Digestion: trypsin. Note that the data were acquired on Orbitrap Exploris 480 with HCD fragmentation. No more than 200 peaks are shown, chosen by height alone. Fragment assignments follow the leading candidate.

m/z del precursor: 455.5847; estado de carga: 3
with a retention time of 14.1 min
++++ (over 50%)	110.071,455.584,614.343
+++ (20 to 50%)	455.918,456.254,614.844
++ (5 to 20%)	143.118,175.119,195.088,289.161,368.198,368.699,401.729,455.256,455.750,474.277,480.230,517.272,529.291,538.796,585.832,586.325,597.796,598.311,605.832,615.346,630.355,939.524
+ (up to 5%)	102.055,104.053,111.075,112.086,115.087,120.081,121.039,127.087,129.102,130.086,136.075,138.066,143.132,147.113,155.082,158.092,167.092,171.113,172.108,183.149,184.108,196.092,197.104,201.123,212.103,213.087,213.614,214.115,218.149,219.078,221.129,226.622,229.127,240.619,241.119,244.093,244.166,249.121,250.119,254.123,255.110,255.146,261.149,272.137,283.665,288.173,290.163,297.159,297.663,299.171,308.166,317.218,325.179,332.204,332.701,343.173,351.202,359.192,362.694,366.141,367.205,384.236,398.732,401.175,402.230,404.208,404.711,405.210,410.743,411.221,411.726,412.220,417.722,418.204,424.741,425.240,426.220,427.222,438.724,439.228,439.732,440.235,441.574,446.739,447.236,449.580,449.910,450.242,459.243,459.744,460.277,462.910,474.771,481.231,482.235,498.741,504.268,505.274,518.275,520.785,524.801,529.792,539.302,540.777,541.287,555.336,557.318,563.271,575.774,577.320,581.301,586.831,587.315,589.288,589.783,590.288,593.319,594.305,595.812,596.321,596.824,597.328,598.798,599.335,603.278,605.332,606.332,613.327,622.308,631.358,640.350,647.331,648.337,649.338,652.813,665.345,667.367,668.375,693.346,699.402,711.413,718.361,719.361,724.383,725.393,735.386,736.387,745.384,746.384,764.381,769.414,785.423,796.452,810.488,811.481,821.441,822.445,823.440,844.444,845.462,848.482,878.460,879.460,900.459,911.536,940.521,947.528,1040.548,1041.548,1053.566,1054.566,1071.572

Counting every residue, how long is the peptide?
Residues: 12.

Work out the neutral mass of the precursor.
Neutral mass: 1363.732 Da; formula: (m/z − 1.00728) × 3.

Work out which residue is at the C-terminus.
Arginine, symbol R.

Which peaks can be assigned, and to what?
* 175.119 = y1
* 289.161 = y2
* 418.204 = y3
* 517.272 = y4
* 630.355 = y5
* 745.384 = y6
* 844.444 = y7
* 529.291 = y9^2+
* 585.832 = y10^2+
* 614.343 = y11^2+
* 195.088 = b2
* 261.149 = b5^2+
* 735.386 = b7
* 368.198 = b7^2+
* 424.741 = b8^2+
* 474.277 = b9^2+
* 538.796 = b10^2+
* 595.812 = b11^2+
* 158.092 = y1-NH3
* 272.137 = y2-NH3
* 401.175 = y3-NH3
* 613.327 = y5-NH3
* 1040.548 = y9-NH3
* 577.320 = y10-NH3^2+
* 605.332 = y11-H2O^2+
* 605.832 = y11-NH3^2+
* 504.268 = b5-NH3
* 718.361 = b7-NH3
* 359.192 = b7-H2O^2+
* 167.092 = a2
* 449.580 = parent-H2O^3+
* 449.910 = parent-NH3^3+
* 455.584 = parent^3+
* 143.118 = internal-GI-CO
* 171.113 = internal-GI
* 244.093 = internal-EN
* 384.236 = internal-GIGR
* 102.055 = Imm-E
* 110.071 = Imm-H
* 112.086 = Imm-R-NH3
* 111.075 = Imm-H isotope
* 196.092 = b2 isotope
* 290.163 = y2 isotope
* 368.699 = b7^2+ isotope
* 425.240 = b8^2+ isotope
* 450.242 = parent-NH3^3+ isotope
* 455.918 = parent^3+ isotope
* 456.254 = parent^3+ 2nd isotope
* 505.274 = b5-NH3 isotope
* 518.275 = y4 isotope
* 529.792 = y9^2+ isotope
* 606.332 = y11-NH3^2+ isotope
* 614.844 = y11^2+ isotope
* 615.346 = y11^2+ 2nd isotope
* 631.358 = y5 isotope
* 719.361 = b7-NH3 isotope
* 746.384 = y6 isotope
* 1041.548 = y9-NH3 isotope

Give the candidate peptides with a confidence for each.
HGIGRVDIVENR (prob. 99%)
Likely co-fragmented peptide: RADHIVDMGPGAGIHGGR (4+), giving b3 343.173, y4 426.220, b4 480.230, y5 539.302, b5 593.319, y7 667.367, y8 724.383, y9 821.441, y10 878.460